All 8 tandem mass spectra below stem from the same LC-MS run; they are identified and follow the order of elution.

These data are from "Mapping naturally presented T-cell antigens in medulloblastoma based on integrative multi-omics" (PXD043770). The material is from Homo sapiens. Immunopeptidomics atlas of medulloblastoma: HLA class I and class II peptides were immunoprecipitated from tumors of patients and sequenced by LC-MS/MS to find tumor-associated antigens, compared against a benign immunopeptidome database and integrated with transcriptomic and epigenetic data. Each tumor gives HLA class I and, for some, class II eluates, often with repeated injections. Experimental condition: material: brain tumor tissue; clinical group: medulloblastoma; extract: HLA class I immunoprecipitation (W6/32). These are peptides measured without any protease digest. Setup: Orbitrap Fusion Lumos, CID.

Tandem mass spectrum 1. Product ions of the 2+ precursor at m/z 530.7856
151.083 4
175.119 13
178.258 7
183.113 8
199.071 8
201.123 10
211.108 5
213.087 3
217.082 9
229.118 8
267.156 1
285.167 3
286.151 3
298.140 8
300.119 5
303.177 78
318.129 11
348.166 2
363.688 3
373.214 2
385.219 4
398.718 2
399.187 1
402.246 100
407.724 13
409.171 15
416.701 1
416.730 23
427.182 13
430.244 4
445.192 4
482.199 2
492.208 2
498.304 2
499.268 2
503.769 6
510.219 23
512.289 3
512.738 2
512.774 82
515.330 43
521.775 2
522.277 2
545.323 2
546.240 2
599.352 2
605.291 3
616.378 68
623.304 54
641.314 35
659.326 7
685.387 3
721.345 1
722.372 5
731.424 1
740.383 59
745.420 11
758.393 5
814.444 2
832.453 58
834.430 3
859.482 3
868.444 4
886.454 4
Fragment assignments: 175.12 = y1, 199.07 = SE-18 internal, 201.12 = a2, 211.11 = b2-18, 217.08 = SE internal, 229.12 = b2, 285.17 = y2-18, 286.15 = y2-17, 298.14 = b3-18, 300.12 = SET-18 internal, 303.18 = y2, 318.13 = SET internal, 373.21 = y6(2+), 385.22 = y3-17, 402.25 = y3, 407.72 = y7-18(2+), 416.73 = y7(2+), 427.18 = b4-18, 445.19 = b4, 498.30 = y4-17, 515.33 = y4, 521.78 = precursor-18(2+), 522.28 = precursor-17(2+), 546.24 = b5, 599.35 = y5-17, 616.38 = y5, 641.31 = b6-18, 659.33 = b6, 740.38 = b7-18, 745.42 = y6, 758.39 = b7, 814.44 = y7-18, 832.45 = y7, 868.44 = b8-18, 886.45 = b8
Best candidate: EVSETLVQR [0.99]
Modifications: none
Calculated monoisotopic mass: 1059.5560 Da
Matched intensity: 72%
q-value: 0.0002
Residues whose order the peaks leave open: E1-V2

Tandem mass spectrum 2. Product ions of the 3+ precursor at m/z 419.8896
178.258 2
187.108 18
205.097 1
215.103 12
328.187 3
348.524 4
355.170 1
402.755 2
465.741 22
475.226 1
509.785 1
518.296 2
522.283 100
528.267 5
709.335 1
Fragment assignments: 187.11 = a2, 215.10 = b2, 328.19 = b3, 348.52 = y9(3+), 465.74 = y8(2+), 475.23 = y4, 522.28 = y9(2+)
Best candidate: DVIGRIENGER [0.90]
Modifications: none
Calculated monoisotopic mass: 1256.6473 Da
Matched intensity: 92%
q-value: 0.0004
Residues whose order the peaks leave open: D1-V2, G4-E7, N8-R11

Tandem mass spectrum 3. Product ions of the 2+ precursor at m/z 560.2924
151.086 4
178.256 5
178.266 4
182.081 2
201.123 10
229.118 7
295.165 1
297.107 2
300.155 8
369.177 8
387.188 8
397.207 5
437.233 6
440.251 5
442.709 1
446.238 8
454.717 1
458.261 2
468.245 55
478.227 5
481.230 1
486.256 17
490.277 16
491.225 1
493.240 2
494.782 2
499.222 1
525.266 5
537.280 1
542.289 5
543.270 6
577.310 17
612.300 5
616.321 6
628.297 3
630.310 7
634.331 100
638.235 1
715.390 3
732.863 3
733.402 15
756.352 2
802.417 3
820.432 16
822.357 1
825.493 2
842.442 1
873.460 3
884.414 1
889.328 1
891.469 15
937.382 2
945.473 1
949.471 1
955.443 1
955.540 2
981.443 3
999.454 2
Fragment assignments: 201.12 = a2, 229.12 = b2, 300.16 = b3, 369.18 = b4-18, 387.19 = b4, 437.23 = y9-18(2+), 446.24 = y9(2+), 458.26 = a5, 468.25 = b5-18, 486.26 = b5, 490.28 = y4, 525.27 = b6-18, 577.31 = y5, 612.30 = b7-18, 616.32 = y6-18, 630.31 = b7, 634.33 = y6, 715.39 = y7-18, 733.40 = y7, 802.42 = y8-18, 820.43 = y8, 873.46 = y9-18, 891.47 = y9, 945.47 = b10
Best candidate: DIASVGSPFAR [0.99]
Modifications: none
Calculated monoisotopic mass: 1118.5720 Da
Matched intensity: 81%
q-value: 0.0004
Residues whose order the peaks leave open: D1-I2, P8-A10

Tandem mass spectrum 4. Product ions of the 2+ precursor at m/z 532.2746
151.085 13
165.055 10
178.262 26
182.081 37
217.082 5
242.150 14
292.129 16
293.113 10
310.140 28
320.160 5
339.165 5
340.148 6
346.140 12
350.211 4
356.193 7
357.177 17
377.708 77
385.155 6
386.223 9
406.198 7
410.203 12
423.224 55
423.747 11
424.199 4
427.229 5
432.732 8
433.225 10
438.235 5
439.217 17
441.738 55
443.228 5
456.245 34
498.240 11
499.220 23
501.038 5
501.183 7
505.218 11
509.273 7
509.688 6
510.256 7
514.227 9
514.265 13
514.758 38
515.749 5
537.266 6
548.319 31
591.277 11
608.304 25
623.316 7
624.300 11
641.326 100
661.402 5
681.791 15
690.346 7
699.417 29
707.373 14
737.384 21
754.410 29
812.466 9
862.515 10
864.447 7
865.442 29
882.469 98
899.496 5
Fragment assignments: 182.08 = y1, 242.15 = LQ internal, 292.13 = y2-18, 293.11 = y2-17, 310.14 = y2, 339.17 = b3-18, 340.15 = b3-17, 356.19 = NLQ internal, 357.18 = b3, 406.20 = y3-17, 423.22 = y3, 427.23 = ANLQ internal, 438.24 = b4-18, 439.22 = b4-17, 456.25 = b4, 509.27 = b5-18, 510.26 = b5-17, 537.27 = y4, 591.28 = y5-17, 608.30 = y5, 623.32 = b6-18, 624.30 = b6-17, 641.33 = b6, 690.35 = y6-17, 707.37 = y6, 737.38 = b7-17, 754.41 = b7, 865.44 = b8-17, 882.47 = b8
Best candidate: QEVVANLQY [0.99]
Modifications: none
Calculated monoisotopic mass: 1062.5346 Da
Matched intensity: 56%
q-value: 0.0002
Residues whose order the peaks leave open: Q1-V3

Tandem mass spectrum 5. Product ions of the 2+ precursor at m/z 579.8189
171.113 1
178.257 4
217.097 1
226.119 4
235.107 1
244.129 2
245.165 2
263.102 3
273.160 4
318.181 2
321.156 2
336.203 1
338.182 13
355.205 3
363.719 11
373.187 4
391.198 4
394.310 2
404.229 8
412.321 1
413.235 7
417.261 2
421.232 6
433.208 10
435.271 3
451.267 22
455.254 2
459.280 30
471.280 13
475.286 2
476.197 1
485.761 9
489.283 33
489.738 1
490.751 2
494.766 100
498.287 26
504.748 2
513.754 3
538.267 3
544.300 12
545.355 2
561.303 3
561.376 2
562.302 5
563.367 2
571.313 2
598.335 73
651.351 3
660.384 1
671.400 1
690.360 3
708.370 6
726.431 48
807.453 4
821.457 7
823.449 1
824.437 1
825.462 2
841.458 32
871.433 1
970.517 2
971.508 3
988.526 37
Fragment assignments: 171.11 = b2, 235.11 = FD-28 internal, 244.13 = DK internal, 263.10 = FD internal, 318.18 = b3, 321.16 = y2-17, 338.18 = y2, 355.21 = y5-17(2+), 363.72 = y5(2+), 391.20 = FDK internal, 417.26 = FIR internal, 421.23 = y6(2+), 433.21 = b4, 451.27 = y3, 485.76 = y7-18(2+), 489.28 = b8(2+), 494.77 = y7(2+), 538.27 = FDKF internal, 544.30 = y8(2+), 545.36 = KFIR internal, 561.30 = b5, 598.34 = y4, 690.36 = b6-18, 708.37 = b6, 726.43 = y5, 821.46 = b7, 823.45 = y6-18, 824.44 = y6-17, 841.46 = y6, 970.52 = y7-18, 971.51 = y7-17, 988.53 = y7
Best candidate: AVFDKFIRY [0.99]
Modifications: none
Calculated monoisotopic mass: 1157.6233 Da
Matched intensity: 76%
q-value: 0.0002
Residues whose order the peaks leave open: none

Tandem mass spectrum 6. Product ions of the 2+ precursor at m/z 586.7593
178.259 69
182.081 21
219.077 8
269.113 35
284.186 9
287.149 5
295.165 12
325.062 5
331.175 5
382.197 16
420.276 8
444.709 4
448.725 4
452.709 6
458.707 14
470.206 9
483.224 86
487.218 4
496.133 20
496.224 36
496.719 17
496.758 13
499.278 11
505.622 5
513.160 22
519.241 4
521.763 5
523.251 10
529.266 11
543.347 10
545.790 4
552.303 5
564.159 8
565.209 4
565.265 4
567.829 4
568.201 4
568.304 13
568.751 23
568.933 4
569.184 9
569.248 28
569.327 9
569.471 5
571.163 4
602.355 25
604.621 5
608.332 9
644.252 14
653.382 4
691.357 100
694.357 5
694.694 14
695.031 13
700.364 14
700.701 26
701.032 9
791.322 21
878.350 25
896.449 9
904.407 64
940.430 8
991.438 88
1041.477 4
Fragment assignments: 182.08 = y1, 269.11 = y2, 382.20 = y3, 529.27 = y4, 644.25 = b5, 791.32 = b6, 904.41 = b7, 991.44 = b8
Best candidate: QEEQEFLSY [0.99]
Modifications: none
Calculated monoisotopic mass: 1171.5033 Da
Matched intensity: 25%
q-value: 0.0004
Residues whose order the peaks leave open: Q1-E5

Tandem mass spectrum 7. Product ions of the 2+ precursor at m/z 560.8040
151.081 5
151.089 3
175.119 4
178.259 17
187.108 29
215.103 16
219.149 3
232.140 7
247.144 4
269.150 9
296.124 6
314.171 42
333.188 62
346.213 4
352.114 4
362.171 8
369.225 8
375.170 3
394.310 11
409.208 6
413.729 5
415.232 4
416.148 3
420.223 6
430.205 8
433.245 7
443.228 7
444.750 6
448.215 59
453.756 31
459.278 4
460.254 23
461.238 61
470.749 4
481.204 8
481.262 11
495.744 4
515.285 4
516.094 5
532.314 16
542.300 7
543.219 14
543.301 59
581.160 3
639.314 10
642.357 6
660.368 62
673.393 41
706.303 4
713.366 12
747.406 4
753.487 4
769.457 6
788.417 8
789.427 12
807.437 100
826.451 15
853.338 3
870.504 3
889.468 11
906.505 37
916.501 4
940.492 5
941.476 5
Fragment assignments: 175.12 = y1, 187.11 = a2, 215.10 = b2, 219.15 = VF-28 internal, 232.14 = y2, 247.14 = VF internal, 314.17 = b3, 333.19 = y3, 346.21 = VVF internal, 430.21 = y4-18, 433.25 = a4, 443.23 = b4-18, 444.75 = y8-18(2+), 448.22 = y4, 453.76 = y8(2+), 461.24 = b4, 542.30 = b5-18, 642.36 = y6-18, 660.37 = y6, 673.39 = b6, 788.42 = b7, 789.43 = y7-18, 807.44 = y7, 889.47 = b8, 906.51 = y8
Best candidate: DVVFVIDTGR [0.99]
Modifications: none
Calculated monoisotopic mass: 1119.5924 Da
Matched intensity: 66%
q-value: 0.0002
Residues whose order the peaks leave open: D1-V2, V5-I6

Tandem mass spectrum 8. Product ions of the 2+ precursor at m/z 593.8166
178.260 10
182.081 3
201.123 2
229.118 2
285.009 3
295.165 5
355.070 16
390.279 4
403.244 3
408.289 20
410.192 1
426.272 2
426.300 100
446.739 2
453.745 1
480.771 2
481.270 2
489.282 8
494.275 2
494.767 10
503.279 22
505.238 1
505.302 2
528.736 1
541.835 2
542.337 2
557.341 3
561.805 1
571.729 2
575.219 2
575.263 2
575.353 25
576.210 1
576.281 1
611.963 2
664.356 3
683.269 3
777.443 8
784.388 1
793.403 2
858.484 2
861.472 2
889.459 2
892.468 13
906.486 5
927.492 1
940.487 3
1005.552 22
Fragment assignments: 182.08 = y1, 295.17 = y2, 403.24 = b3, 410.19 = y3, 446.74 = b7(2+), 494.28 = b8-18(2+), 494.77 = b8-17(2+), 503.28 = b8(2+), 664.36 = b5, 777.44 = b6, 784.39 = y6, 892.47 = b7, 940.49 = y7, 1005.55 = b8
Best candidate: VFRFNLDLY [0.99]
Modifications: none
Calculated monoisotopic mass: 1185.6182 Da
Matched intensity: 29%
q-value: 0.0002
Residues whose order the peaks leave open: V1-F2, F4-N5